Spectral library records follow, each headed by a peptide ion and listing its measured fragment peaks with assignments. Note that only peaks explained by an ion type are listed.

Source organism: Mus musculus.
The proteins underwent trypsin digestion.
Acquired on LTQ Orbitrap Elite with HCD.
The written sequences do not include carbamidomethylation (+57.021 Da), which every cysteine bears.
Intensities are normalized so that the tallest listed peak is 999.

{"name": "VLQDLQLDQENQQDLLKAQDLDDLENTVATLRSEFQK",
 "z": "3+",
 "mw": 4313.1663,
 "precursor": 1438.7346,
 "peak_list": [[185.165, 509, "a2"], [213.160, 308, "b2"], [242.150, 330, "int LQ"], [244.093, 442, "int QD"], [341.219, 441, "b3"], [357.177, 787, "int LQD"], [422.241, 251, "y3"], [456.246, 999, "b4"], [541.333, 347, "a5"], [569.330, 570, "b5"], [697.381, 678, "b6"], [794.418, 273, "y6"], [810.474, 311, "b7"], [818.435, 668, "y14^2+"], [875.949, 458, "y15^2+"], [925.497, 382, "b8"], [990.012, 493, "y17^2+"], [990.507, 651, "y17^2+ iso1"], [1008.548, 269, "y8"], [1079.580, 633, "y9"], [1111.555, 383, "y19^2+"], [1147.064, 564, "y20^2+"], [1211.113, 621, "y21^2+"], [1267.656, 316, "y22^2+"], [1324.189, 461, "y23^2+"], [1393.745, 283, "y12"], [1433.050, 562, "parent-17^3+"], [1566.781, 412, "y27^2+"], [1568.761, 297, "b27^2+"], [1622.787, 254, "y28-17^2+"], [1686.840, 368, "y29-17^2+"], [1695.311, 266, "b30-18^2+"], [1695.842, 386, "b30-17^2+"], [1752.838, 468, "y30^2+"], [1809.382, 323, "y31^2+"], [1864.896, 249, "y32-17^2+"]]}
Confidence in the match: 99%

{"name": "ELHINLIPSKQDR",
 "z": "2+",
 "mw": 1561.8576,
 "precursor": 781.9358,
 "peak_list": [[175.119, 688, "y1"], [362.185, 243, "b3-18"], [380.196, 999, "b3"], [493.285, 155, "b4"], [509.280, 211, "b9^2+"], [607.319, 160, "b5"], [730.390, 653, "y6"], [843.473, 167, "y7"], [1070.584, 171, "y9"]]}
Confidence in the match: 98%

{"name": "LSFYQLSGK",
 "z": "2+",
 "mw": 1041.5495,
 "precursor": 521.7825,
 "peak_list": [[120.081, 833, "immonium F"], [129.102, 702, "y1-18"], [130.087, 121, "y1-17"], [136.076, 359, "immonium Y"], [147.113, 271, "y1"], [173.129, 623, "a2"], [186.125, 110, "y2-18"], [201.124, 519, "b2"], [204.135, 137, "y2"], [291.167, 311, "y3"], [292.130, 113, "int YQ"], [330.182, 177, "b3-18"], [404.252, 314, "y4"], [421.725, 158, "y7^2+"], [439.199, 110, "int FYQ"], [515.285, 169, "y5-17"], [532.310, 340, "y5"], [695.374, 791, "y6"], [842.442, 943, "y7"], [911.466, 129, "y8-18"], [929.475, 999, "y8"]]}
Confidence in the match: 99%

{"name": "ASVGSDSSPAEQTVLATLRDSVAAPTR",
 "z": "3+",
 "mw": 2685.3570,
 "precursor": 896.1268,
 "peak_list": [[131.082, 23, "a2"], [159.077, 51, "b2"], [169.097, 24, "int PA"], [175.119, 57, "y1"], [203.064, 25, "int SD"], [240.134, 112, "b3-18"], [244.127, 21, "int SVG"], [315.166, 61, "b4"], [356.191, 33, "y3-17"], [359.157, 42, "int EQT"], [384.186, 35, "b5-18"], [499.212, 25, "b6-18"], [629.354, 28, "y12^2+"], [685.890, 58, "y13^2+"], [701.391, 79, "y7"], [785.949, 66, "y15^2+"], [849.976, 91, "y16^2+"], [850.477, 157, "y16^2+ iso1"], [914.502, 86, "y17^2+"], [950.014, 81, "y18^2+"], [990.026, 48, "y19-17^2+"], [998.542, 999, "y19^2+"], [1042.059, 357, "y20^2+"], [1085.574, 390, "y21^2+"], [1143.089, 165, "y22^2+"], [1186.609, 202, "y23^2+"], [1206.100, 32, "b25^2+"], [1206.614, 52, "y24-17^2+"], [1215.112, 394, "y24^2+"]]}
Confidence in the match: 99%

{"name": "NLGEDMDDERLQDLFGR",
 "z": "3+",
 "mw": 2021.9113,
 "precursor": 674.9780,
 "peak_list": [[120.081, 40, "immonium F"], [175.119, 29, "y1"], [200.139, 472, "a2"], [211.108, 23, "b2-17"], [228.134, 132, "b2"], [302.098, 14, "int GED"], [492.294, 117, "y4"], [502.785, 31, "y8^2+"], [558.301, 13, "y9-18^2+"], [567.307, 184, "y9^2+"], [607.318, 18, "y5"], [624.820, 77, "y10^2+"], [669.307, 20, "parent-17^3+"], [682.334, 70, "y11^2+"], [735.378, 19, "y6"], [747.855, 166, "y12^2+"], [805.367, 163, "y13^2+"], [848.465, 17, "y7"], [860.880, 18, "y14-18^2+"], [869.889, 108, "y14^2+"], [889.398, 38, "y15-18^2+"], [898.400, 999, "y15^2+"]]}
Confidence in the match: 99%